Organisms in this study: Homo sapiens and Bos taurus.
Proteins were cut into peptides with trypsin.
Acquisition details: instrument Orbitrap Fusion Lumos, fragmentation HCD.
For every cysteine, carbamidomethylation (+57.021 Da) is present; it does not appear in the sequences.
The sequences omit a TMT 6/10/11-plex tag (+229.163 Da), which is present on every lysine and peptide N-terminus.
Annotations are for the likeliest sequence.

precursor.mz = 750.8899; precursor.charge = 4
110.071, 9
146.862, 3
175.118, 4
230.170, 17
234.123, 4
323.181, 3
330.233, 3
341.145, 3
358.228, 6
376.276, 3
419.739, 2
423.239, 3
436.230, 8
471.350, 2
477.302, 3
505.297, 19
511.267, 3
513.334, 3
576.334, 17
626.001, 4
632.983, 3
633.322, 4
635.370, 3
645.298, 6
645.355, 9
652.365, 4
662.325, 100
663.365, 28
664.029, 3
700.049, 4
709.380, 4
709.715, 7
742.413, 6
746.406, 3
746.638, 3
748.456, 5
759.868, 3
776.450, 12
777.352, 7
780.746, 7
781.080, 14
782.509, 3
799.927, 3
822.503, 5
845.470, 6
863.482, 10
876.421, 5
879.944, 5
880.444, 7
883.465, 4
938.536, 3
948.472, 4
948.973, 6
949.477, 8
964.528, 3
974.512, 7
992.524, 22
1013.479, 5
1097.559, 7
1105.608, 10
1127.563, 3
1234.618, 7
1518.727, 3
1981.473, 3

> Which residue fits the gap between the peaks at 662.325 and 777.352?
Delta = 115.027; match: aspartate (D) (residue mass 115.027).

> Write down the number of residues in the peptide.
It has 22 residues.

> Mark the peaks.
175.118 = y(1), 436.230 = y(3), 662.325 = y(5), 777.352 = y(6), 876.421 = y(7), 1013.479 = y(8), 742.413 = y(10) 2+, 799.927 = y(11) 2+, 879.944 = y(12) 2+, 948.472 = y(13) 2+, 358.228 = b(2), 505.297 = b(3), 576.334 = b(4), 663.365 = b(5), 776.450 = b(6), 863.482 = b(7), 992.524 = b(8), 1105.608 = b(9), 645.298 = y(5)-NH3, 645.355 = b(5)-H2O, 845.470 = b(7)-H2O, 974.512 = b(8)-H2O, 330.233 = a(2), 477.302 = a(3), 635.370 = a(5), 748.456 = a(6), 964.528 = a(8), 746.638 = p-NH3 4+, 341.145 = int(PEN), 471.350 = int(KL), 633.322 = int(CDK), 746.406 = int(CDKL), 110.071 = immonium H, 230.170 = cleaved tag, 880.444 = y(12) 2+ 13C, 948.973 = y(13) 2+ 13C, 949.477 = y(13) 2+ 13C2

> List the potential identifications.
{"GAFASLSELHCDKLHVDPENFR": "99%"}

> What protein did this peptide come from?
Hemoglobin fetal subunit beta (P02081, Bos taurus), residues 82 to 103 (shared; other genes: 1).

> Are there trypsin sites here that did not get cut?
1 missed: after K13.

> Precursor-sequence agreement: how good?
The deviation from the calculated m/z of 750.8905 is -0.8 ppm.